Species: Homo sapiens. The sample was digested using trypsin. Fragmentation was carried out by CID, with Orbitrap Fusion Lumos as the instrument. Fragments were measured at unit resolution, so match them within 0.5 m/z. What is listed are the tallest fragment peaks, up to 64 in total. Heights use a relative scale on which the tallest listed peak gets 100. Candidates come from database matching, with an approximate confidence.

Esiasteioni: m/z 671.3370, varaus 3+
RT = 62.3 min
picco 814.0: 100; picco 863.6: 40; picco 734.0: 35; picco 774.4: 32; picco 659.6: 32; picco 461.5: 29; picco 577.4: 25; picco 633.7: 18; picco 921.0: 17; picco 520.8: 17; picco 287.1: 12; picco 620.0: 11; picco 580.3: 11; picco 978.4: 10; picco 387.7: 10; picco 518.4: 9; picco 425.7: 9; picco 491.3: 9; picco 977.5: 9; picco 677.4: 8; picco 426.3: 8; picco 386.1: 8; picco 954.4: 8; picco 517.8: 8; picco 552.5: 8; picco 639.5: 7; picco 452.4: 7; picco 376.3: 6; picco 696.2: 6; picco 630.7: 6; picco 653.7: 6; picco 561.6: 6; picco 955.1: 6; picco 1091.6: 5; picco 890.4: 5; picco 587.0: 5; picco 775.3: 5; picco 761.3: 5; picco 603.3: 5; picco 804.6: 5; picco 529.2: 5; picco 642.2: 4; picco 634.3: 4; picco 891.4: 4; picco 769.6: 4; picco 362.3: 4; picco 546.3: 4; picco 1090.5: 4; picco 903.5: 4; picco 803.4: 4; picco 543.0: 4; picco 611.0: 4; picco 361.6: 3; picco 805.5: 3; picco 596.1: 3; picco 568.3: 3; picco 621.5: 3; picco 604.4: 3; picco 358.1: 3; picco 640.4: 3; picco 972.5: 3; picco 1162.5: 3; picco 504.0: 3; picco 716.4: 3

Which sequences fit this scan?
NGDVC[Carbamidomethyl]ISILHEPGEDK[TMT6plex]
Certainty: 0.99

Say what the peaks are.
y(1) (376.3), y(2) (491.3), y(5) (774.4), y(5)++ (387.7), y(6) (903.5), y(7)++ (520.8), y(8)++ (577.4), y(11)++ (734.0), y(12)++ (814.0), y(13)++ (863.6), y(14)++ (921.0), b(3) (287.1), b(4) (386.1), b(9) (972.5), b(11)++ (620.0), b(14)++ (761.3), y(3)-NH3 (603.3), b(5)-NH3 (529.2), b(6)-NH3 (642.2), b(10)-H2O (1091.6), y(9)++ or y(15)+++ (633.7), b(12)-H2O++ or b(6) (659.6), y(4) or y(10)++ (677.4), y(5) iso1 (775.3)

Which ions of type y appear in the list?
y1, y2, y5, y6, y7, y8, y11, y12, y13 and y14.

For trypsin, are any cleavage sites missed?
There are none.

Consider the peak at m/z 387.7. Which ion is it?
The peak at m/z 387.7 belongs to y(5)++, i.e. the last 5 residues (PGEDK), charge 2+.